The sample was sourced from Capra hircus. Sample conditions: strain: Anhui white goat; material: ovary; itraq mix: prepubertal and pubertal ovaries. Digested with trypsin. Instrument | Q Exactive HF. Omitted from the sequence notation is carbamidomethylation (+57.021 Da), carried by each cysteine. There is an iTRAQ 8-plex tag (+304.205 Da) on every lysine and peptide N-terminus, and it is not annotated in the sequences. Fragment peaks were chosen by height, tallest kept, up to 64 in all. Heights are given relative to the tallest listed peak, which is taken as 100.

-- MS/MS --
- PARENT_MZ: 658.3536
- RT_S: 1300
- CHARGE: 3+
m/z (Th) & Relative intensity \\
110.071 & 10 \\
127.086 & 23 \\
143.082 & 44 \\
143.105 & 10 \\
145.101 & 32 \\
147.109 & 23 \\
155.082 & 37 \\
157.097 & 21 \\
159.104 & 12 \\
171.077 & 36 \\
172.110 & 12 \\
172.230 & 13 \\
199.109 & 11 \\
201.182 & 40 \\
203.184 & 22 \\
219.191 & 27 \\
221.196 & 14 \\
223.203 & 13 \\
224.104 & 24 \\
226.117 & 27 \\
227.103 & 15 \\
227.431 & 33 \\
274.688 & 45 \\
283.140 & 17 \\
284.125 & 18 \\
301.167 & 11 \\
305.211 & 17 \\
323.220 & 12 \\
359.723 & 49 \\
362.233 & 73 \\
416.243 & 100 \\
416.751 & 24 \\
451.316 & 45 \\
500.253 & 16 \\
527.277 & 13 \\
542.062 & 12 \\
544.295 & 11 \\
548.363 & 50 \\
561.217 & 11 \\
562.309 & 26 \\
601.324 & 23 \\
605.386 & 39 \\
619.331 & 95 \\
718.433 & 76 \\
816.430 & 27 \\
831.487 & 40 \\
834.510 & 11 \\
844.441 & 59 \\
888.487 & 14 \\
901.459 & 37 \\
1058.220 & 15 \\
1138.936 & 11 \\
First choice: GP[Oxidation]SGPQGPSGP[Oxidation]P[Oxidation]GPK
Match confidence: 0.70
Precursor neutral mass: 1972.039 Da
Fragment assignments: 451.316 -> y1, 548.363 -> y2, 274.688 -> y2++, 605.386 -> y3, 718.433 -> y4, 359.723 -> y4++, 831.487 -> y5, 416.243 -> y5++, 888.487 -> y6, 362.233 -> b1, 562.309 -> b3, 619.331 -> b4, 844.441 -> b6, 901.459 -> b7, 544.295 -> b3-H2O, 601.324 -> b4-H2O, 127.086 -> internal GP-CO, 143.082 -> internal GP[Oxidation]-CO, 155.082 -> internal GP, 171.077 -> internal GP[Oxidation], 226.117 -> internal PQ, 227.103 -> internal P[Oxidation]P[Oxidation], 283.140 -> internal GPQ, 305.211 -> whole tag